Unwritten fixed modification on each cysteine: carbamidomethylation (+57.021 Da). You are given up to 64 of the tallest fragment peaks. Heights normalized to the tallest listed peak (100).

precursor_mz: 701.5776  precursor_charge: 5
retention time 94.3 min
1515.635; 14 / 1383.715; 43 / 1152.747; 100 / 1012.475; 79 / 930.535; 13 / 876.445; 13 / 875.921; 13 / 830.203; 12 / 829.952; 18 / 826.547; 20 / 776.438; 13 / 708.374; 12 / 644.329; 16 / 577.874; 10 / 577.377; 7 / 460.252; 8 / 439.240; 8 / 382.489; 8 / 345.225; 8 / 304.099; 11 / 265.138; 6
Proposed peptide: GMDVADKISQVPTHDVGPYQNVPTKPVVILSAK
Estimated confidence: possible
Could also be: -
Precursor neutral mass: 3502.852 Da
Marked peaks:
826.547 y8+
1152.747 y11+
304.099 b3+
875.921 b17++

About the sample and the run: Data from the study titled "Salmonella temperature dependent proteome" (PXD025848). Material from Salmonella enterica subsp. enterica serovar Typhimurium str. 14028S was analysed. The proteins underwent trypsin digestion. MS used: Q Exactive.